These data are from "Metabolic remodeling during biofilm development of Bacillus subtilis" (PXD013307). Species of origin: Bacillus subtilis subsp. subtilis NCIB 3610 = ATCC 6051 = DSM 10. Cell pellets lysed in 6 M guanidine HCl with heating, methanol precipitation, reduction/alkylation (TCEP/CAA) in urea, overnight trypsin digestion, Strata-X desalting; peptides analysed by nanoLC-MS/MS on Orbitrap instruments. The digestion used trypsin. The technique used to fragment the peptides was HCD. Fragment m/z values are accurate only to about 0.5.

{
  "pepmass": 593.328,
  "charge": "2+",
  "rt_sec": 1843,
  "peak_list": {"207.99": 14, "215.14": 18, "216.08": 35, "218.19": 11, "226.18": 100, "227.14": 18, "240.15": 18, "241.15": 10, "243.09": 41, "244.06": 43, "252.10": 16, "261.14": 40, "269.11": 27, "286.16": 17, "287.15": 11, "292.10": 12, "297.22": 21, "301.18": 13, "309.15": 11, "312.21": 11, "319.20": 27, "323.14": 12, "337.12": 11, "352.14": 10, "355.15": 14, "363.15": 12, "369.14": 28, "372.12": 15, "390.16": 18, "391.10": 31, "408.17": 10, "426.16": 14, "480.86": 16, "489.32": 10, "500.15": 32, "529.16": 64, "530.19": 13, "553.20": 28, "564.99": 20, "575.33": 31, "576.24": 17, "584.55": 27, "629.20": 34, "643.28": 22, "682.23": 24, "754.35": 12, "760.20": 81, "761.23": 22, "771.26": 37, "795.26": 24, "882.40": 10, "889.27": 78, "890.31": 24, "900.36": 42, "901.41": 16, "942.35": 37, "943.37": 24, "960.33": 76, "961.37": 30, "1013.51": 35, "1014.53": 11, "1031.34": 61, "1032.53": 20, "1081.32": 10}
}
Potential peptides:
1. TALEQNPLTAK: good, 90%
Formula: C51H88N14O18 | Calculated mass: 1184.6401 Da | Share of listed intensity explained: 21% | Bond coverage: 8 of 10 | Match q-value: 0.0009 | Source protein: Galactose-1-phosphate uridylyltransferase (galT, P39575) | Taxon: Bacillus subtilis | Stretches of unproven order: T1-A2, A10-K11
Peak labels: y2 = 218.19, y3 = 319.20, y5 = 529.16, y6 = 643.28, y7 = 771.26, y8 = 900.36, y9 = 1013.51, b3 = 286.16, b7 = 754.35, y3-H2O = 301.18, y8-H2O = 882.40, precursor-H2O^2 = 584.55, y5 isotope = 530.19, y8 isotope = 901.41, y9 isotope = 1014.53